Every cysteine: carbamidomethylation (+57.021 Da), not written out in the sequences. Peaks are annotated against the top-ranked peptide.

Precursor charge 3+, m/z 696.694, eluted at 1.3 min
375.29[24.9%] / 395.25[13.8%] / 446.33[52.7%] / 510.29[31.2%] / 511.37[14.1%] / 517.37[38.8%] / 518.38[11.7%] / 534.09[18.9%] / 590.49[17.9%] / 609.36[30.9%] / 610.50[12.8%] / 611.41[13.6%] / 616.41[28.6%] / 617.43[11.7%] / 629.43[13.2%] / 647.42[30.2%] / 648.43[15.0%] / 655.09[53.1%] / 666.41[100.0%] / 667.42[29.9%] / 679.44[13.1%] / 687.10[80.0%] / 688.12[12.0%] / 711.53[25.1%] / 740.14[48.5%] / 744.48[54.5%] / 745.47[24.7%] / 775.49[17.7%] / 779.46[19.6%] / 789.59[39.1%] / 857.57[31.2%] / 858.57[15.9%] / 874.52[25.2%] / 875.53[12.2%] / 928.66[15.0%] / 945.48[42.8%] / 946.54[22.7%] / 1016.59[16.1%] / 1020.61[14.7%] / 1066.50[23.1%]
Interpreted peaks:
mz,ion
395.25,y(3)
510.29,y(4)
609.36,y(5)
666.41,y(6)
779.46,y(7)
1066.50,b(11)
534.09,b(11)++
590.49,b(12)++
655.09,b(13)++
711.53,b(14)++
740.14,b(15)++
789.59,b(16)++
928.66,b(18)++
511.37,y(4) iso1
610.50,y(5) iso1
667.42,y(6) iso1
Putative peptide: LAGLQTNPDGVLELGVDYGR at M+1, probable, 90%
Modified residues: none
Calculated mass: 2086.0695 Da
Stretches of unproven order: L1-V11, G19-R20

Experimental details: Digestion of the proteins employed trypsin. Mass spectrometer: LTQ Orbitrap Velos. Fragment m/z values are accurate only to about 0.5.